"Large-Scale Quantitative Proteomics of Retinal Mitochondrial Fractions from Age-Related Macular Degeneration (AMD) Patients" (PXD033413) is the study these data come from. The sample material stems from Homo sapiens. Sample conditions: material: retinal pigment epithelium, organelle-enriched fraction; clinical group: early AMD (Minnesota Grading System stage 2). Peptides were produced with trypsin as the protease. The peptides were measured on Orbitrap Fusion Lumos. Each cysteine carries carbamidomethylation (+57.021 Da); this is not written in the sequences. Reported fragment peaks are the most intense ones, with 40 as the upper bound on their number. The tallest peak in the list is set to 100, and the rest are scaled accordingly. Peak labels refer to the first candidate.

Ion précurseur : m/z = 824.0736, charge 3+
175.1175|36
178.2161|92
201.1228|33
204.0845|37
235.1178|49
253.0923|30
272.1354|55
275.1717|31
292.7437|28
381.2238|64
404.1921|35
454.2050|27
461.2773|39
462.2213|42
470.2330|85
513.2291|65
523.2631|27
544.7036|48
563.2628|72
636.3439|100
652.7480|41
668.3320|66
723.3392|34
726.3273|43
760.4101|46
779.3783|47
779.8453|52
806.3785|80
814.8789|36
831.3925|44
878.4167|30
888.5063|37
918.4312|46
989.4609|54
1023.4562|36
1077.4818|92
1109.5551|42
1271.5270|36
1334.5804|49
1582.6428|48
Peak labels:
| m/z | ion |
|---|---|
| 760.4101 | y(7) |
| 888.5063 | y(8) |
| 272.1354 | b(2) |
| 470.2330 | b(4) |
| 668.3320 | b(6) |
| 831.3925 | b(7) |
| 918.4312 | b(8) |
| 989.4609 | b(9) |
| 1334.5804 | b(12) |
Possible identities: {"RDPTPTYSATEDTFKDTANLVK": "90%"}
Modified residues: none; Molecular formula: C107H168N28O39; Calculated monoisotopic mass: 2469.2023 Da; Precursor mass error: -1.4 ppm; Matched intensity: 25%; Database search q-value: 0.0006